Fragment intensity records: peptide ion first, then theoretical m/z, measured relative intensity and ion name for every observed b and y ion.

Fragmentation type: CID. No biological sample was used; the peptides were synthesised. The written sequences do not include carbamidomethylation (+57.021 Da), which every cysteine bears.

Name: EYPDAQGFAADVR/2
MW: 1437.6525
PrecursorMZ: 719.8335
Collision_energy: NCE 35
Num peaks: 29
274.187 10 y(2)
293.113 1 b(2)
339.682 1 y(6)++
368.193 1 y(7)++
389.214 5 y(3)
390.166 1 b(3)
432.222 1 y(8)++
460.251 5 y(4)
467.741 1 y(9)++
505.193 1 b(4)
525.254 1 y(10)++
531.289 13 y(5)
573.781 100 y(11)++
576.230 2 b(5)
655.312 3 y(12)++
678.357 4 y(6)
704.289 3 b(6)
735.378 23 y(7)
761.310 1 b(7)
863.437 10 y(8)
908.378 2 b(8)
934.474 4 y(9)
979.416 1 b(9)
1049.501 1 y(10)
1050.453 2 b(10)
1146.554 8 y(11)
1165.480 3 b(11)
1264.548 1 b(12)
1309.617 2 y(12)

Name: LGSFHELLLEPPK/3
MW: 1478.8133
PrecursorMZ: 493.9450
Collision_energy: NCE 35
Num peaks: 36
147.113 1 y(1)
171.113 4 b(2)
235.634 1 y(4)++
244.166 3 y(2)
258.145 1 b(3)
271.640 1 b(5)++
292.176 7 y(5)++
336.161 2 b(6)++
341.218 42 y(3)
348.718 5 y(6)++
392.703 4 b(7)++
405.213 1 b(4)
405.260 1 y(7)++
449.245 11 b(8)++
469.781 3 y(8)++
470.261 21 y(4)
505.787 6 b(9)++
538.311 5 y(9)++
542.272 2 b(5)
570.308 8 b(10)++
583.345 40 y(5)
611.845 6 y(10)++
618.835 1 b(11)++
655.361 62 y(11)++
667.361 1 b(12)++
671.315 4 b(6)
683.872 100 y(12)++
696.429 14 y(6)
784.399 12 b(7)
809.513 3 y(7)
897.483 13 b(8)
938.556 1 y(8)
1010.567 2 b(9)
1075.615 1 y(9)
1139.609 1 b(10)
1236.662 1 b(11)

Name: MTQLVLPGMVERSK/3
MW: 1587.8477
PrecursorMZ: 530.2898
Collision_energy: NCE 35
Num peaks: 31
195.627 1 y(3)++
233.095 7 b(2)
234.145 1 y(2)
260.148 1 y(4)++
309.682 1 y(5)++
361.154 5 b(3)
375.202 1 y(6)++
390.246 1 y(3)
452.239 11 y(8)++
474.238 7 b(4)
508.781 21 y(9)++
519.289 2 y(4)
558.316 43 y(10)++
573.307 4 b(5)
614.858 52 y(11)++
618.357 1 y(5)
678.887 100 y(12)++
686.391 1 b(6)
721.878 2 b(13)++
729.411 46 y(13)++
749.397 1 y(6)
783.443 1 b(7)
806.419 1 y(7)
840.465 1 b(8)
903.472 2 y(8)
971.505 1 b(9)
1016.556 1 y(9)
1070.574 1 b(10)
1115.624 1 y(10)
1199.616 1 b(11)
1228.708 1 y(11)

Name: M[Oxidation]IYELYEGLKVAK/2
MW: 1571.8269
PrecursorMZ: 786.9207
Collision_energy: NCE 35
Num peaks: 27
261.127 9 b(2)
317.218 12 y(3)
424.190 30 b(3)
445.313 18 y(4)
454.266 1 y(8)++
553.233 20 b(4)
558.397 6 y(5)
575.329 2 y(10)++
615.419 50 y(6)
656.861 48 y(11)++
666.317 23 b(5)
678.349 5 b(11)++
713.403 10 y(12)++
713.868 10 b(12)++
744.461 52 y(7)
829.380 11 b(6)
907.525 100 y(8)
958.423 13 b(7)
1015.444 9 b(8)
1020.609 61 y(9)
1128.528 25 b(9)
1149.651 53 y(10)
1256.623 7 b(10)
1312.715 69 y(11)
1355.692 24 b(11)
1425.799 7 y(12)
1426.729 22 b(12)

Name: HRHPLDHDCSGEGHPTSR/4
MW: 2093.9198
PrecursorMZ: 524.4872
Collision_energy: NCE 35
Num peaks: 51
175.119 3 y(1)
214.459 1 b(5)+++
216.117 3 b(3)++
230.629 17 y(4)++
262.151 5 y(2)
280.803 2 y(8)+++
294.167 8 b(2)
299.159 8 y(5)++
321.185 8 b(5)++
327.670 23 y(6)++
363.158 8 y(10)+++
363.199 8 y(3)
378.699 35 b(6)++
390.174 43 b(9)+++
392.191 12 y(7)++
401.500 7 y(11)+++
419.184 1 b(10)+++
420.702 4 y(8)++
431.226 16 b(3)
438.191 12 b(11)+++
447.186 36 y(12)+++
447.228 36 b(7)++
460.251 100 y(4)
464.218 3 y(9)++
485.529 21 y(13)+++
500.213 22 b(13)+++
504.742 24 b(8)++
544.233 18 y(10)++
545.899 18 b(14)+++
578.250 7 b(15)+++
584.757 6 b(9)++
597.310 5 y(5)
601.746 44 y(11)++
611.933 4 b(16)+++
628.273 8 b(10)++
641.363 10 b(5)
653.294 8 y(17)+++
654.332 14 y(6)
670.276 47 y(12)++
721.305 20 b(12)++
727.789 22 y(13)++
749.816 54 b(13)++
756.390 24 b(6)
783.374 4 y(7)
784.331 8 y(14)++
818.345 10 b(14)++
901.387 2 y(16)++
917.395 1 b(16)++
1008.476 2 b(8)
1087.458 1 y(10)
1202.485 1 y(11)